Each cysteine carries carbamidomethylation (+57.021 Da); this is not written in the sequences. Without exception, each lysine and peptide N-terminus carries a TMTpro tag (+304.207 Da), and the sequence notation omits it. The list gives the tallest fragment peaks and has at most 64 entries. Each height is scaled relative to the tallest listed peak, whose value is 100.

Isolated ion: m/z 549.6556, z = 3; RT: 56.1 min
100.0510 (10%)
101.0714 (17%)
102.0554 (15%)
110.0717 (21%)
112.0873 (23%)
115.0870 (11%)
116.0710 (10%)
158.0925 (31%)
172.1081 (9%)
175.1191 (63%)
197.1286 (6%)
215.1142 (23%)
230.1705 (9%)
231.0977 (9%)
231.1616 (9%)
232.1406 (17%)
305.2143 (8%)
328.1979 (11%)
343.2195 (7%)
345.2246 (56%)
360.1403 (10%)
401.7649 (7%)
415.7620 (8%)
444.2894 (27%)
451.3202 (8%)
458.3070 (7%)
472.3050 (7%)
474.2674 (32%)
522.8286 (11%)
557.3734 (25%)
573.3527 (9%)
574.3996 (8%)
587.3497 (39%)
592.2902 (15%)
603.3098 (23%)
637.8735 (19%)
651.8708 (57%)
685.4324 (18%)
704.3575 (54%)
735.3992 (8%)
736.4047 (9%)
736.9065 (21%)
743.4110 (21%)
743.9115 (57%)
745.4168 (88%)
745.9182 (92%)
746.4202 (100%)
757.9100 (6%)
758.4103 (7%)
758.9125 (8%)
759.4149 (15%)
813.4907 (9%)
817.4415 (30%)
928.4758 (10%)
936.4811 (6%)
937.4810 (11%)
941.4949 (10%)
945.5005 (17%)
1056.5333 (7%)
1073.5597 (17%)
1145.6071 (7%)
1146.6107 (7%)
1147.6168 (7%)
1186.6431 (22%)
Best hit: RIQQLTEEIGR - firm, 99%
Modifications: only the fixed ones
Chemical formula: C64[13C]7H124N20[15N]2O22
Calculated mass: 1645.9436 Da
Mass error: +0.8 ppm
Backbone bonds with an ion: 10 of 10
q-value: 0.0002
From protein: Nucleoprotein TPR (TPR, P12270)
Neutral mass: 1645.945 Da
Order not shown by the fragments: none
Interpreted peaks: 175.1191 y1; 651.8708 b8++; 345.2246 y3; 704.3575 y6; 587.3497 b7++; 474.2674 y4; 158.0925 y1-NH3; 817.4415 y7; 557.3734 b2-NH3; 215.1142 y2-NH3; 112.0873 Imm-R-NH3; 603.3098 y5; 1186.6431 y10; 685.4324 b3-NH3; 101.0714 Imm-Q; 945.5005 y8; 232.1406 y2; 1073.5597 y9; 102.0554 Imm-E; 522.8286 b6++; 328.1979 y3-NH3; 360.1403 int(TEE); 928.4758 y8-NH3; 813.4907 b4-NH3; 231.0977 int(TE); 231.1616 b1++; 305.2143 intact tag; 574.3996 b2; 415.7620 b4++; 1056.5333 y9-NH3; 343.2195 b3-NH3++; 472.3050 b5++

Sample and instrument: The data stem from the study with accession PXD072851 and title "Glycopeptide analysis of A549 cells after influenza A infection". Sample conditions: organism: Homo sapiens; influenza A virus; strain: A549; material: cells; fraction: F14. Proteolytic enzyme: trypsin. Fragmentation was carried out by HCD.